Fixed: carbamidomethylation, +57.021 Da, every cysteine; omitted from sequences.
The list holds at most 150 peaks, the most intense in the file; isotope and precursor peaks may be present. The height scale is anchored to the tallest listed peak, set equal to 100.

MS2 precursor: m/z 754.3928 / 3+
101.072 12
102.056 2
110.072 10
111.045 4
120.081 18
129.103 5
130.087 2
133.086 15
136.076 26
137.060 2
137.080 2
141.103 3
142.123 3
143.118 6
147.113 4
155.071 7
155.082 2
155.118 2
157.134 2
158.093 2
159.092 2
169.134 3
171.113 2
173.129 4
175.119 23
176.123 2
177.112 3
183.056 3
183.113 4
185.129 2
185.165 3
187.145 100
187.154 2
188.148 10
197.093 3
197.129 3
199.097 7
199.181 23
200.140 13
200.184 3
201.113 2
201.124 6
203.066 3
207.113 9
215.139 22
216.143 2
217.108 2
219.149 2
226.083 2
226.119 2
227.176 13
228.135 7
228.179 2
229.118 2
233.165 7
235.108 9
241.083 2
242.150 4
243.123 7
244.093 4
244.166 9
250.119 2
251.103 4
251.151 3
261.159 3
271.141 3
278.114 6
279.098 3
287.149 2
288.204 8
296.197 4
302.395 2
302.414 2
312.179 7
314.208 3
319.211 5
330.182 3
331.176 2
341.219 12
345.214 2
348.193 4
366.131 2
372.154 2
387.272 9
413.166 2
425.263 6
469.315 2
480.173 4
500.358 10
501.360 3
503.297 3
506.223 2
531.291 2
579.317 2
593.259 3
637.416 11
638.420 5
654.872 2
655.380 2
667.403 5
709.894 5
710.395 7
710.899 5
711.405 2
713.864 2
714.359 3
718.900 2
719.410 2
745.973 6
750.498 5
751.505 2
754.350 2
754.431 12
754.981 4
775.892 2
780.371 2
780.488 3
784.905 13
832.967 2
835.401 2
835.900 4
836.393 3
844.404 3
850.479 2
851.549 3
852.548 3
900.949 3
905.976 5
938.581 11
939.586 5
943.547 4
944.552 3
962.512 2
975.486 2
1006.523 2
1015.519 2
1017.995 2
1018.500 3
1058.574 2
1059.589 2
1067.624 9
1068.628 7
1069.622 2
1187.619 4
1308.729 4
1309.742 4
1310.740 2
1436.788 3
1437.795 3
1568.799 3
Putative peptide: ILSFIQDQEEDYLK[GG]LHR
Est. probability: 0.99
PTMs: a diglycine remnant of ubiquitin on K14
Mass error: +3.4 ppm
Share of listed intensity explained: 26%
Bonds covered: 13 of 16
Protein's organism: Homo sapiens
Residues the ladder does not order: D7-E9
Explained peaks:
- 136.076: imm Y
- 199.181: a(2)
- 175.119: y(1)
- 120.081: imm F
- 227.176: b(2)
- 101.072: imm Q
- 110.072: imm H
- 312.179: y(2)
- 425.263: y(3)
- 667.403: y(4)
- 835.900: y(12)-NH3^2+
- 943.547: y(6)
- 348.193: int LSF
- 296.197: b(3)-H2O
- 1187.619: y(8)
- 900.949: y(13)^2+
- 1018.500: y(15)^2+ 13C
- 780.488: y(5)
- 314.208: b(3)
- 330.182: int LSF-H2O
- 714.359: y(10)-NH3^2+
- 944.552: y(6) 13C
- 200.184: a(2) 13C
- 844.404: y(12)^2+
- 102.056: imm E
- 469.315: int LK[GG]L
- 1058.574: y(7)
- 780.371: y(11)^2+
- 1017.995: y(15)^2+
- 137.080: imm Y 13C
- 835.401: y(12)-H2O^2+
- 176.123: y(1) 13C
- 158.093: y(1)-NH3
- 713.864: y(10)-H2O^2+
- 372.154: int QDQ
- 228.179: b(2) 13C

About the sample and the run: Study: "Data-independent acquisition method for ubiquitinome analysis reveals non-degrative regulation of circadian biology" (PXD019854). Material from Homo sapiens was analysed. Experimental condition: strain: U2OS; material: cells; treatment: MG132 (proteasome inhibitor); dose: 10 µM; time: 4 h; medium: DMEM with 10% fetal bovine serum; extract: diGly (K-ε-GG) antibody enrichment; fraction: pool P2. The digesting enzyme was trypsin. Fragmentation: HCD; instrument: Q Exactive.